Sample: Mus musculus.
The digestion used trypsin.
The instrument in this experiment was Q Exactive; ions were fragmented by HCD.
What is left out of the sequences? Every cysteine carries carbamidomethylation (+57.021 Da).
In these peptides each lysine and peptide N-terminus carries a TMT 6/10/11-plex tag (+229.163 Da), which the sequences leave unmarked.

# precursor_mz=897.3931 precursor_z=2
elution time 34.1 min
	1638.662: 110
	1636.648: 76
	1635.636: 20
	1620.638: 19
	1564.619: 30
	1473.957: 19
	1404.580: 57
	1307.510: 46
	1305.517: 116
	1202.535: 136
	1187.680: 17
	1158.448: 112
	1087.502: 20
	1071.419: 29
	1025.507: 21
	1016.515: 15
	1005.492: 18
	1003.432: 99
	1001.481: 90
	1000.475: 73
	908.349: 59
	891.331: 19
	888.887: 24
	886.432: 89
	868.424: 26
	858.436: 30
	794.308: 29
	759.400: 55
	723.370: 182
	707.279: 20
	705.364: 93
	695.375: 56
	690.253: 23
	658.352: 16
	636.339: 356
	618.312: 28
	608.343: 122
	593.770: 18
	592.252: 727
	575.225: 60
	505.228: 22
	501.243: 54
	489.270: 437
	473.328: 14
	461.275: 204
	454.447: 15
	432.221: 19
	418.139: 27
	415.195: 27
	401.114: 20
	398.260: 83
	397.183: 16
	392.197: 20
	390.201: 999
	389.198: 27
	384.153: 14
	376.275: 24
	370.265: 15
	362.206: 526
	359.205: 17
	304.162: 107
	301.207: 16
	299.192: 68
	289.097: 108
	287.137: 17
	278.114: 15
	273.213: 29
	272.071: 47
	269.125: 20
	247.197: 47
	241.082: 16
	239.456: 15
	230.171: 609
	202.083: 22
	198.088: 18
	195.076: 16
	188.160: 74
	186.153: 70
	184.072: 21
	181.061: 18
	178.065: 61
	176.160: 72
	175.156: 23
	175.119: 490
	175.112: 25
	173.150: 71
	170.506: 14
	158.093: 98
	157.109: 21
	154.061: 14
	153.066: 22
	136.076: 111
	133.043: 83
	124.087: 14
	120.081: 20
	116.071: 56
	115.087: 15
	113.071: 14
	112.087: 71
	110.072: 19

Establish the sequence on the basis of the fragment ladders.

The precursor ion (m/z 897.3931, charge 2+) has a neutral mass of 1792.772 Da.

y ions: C-terminus first, starting mass water plus a proton (19.018):
y1 175.119: +156.101 = R
y2 304.162: +129.043 = E
y3 432.221: +128.059 = Q
y4 592.252: +160.031 = C(+57.02)
y5 707.279: +115.027 = D
y6 794.308: +87.029 = S
y7 908.349: +114.041 = N
y8 1071.419: +163.070 = Y
y9 1158.448: +87.029 = S
y10 1305.517: +147.069 = F
y11 1404.580: +99.063 = V
Going from the last y ion to the whole peptide (MH+): 389.20 = C(+57.02) with the terminal +229.16

The b ions, taken from the N-terminus, build up from a proton (1.007):
b1 390.201: +389.194 = C(+57.02) with the terminal +229.16
b2 489.270: +99.069 = V
b3 636.339: +147.069 = F
b4 723.370: +87.031 = S
b5 886.432: +163.062 = Y
b6 1000.475: +114.043 = N
b7 1087.502: +87.027 = S
b8 1202.535: +115.033 = D

Match: CVFSYNSDCQER, calculated mass 1792.771 Da.

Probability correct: 99%
Ion assignments: [(390.201, "b1"), (592.252, "y4"), (230.171, "intact tag"), (362.206, "a1"), (175.119, "y1"), (489.270, "b2"), (636.339, "b3"), (461.275, "a2"), (723.370, "b4"), (1202.535, "b8"), (608.343, "a3"), (1305.517, "y10"), (1158.448, "y9"), (136.076, "Imm-Y"), (289.097, "int. CQ"), (304.162, "y2"), (158.093, "y1-NH3"), (705.364, "b4-H2O"), (1001.481, "b6 isotope"), (886.432, "b5"), (133.043, "Imm-C(cam)"), (1000.475, "b6"), (112.087, "Imm-R-NH3"), (575.225, "y4-NH3"), (908.349, "y7"), (1404.580, "y11"), (695.375, "a4"), (858.436, "a5"), (794.308, "y6"), (1071.419, "y8"), (415.195, "y3-NH3"), (418.139, "int. CQE"), (868.424, "b5-H2O"), (888.887, "p-NH3++"), (690.253, "y5-NH3"), (202.083, "int. NS"), (184.072, "int. NS-H2O"), (157.109, "y1-H2O"), (1087.502, "b7"), (120.081, "Imm-F"), (707.279, "y5"), (432.221, "y3"), (891.331, "y7-NH3"), (287.137, "y2-NH3"), (278.114, "int. YN")]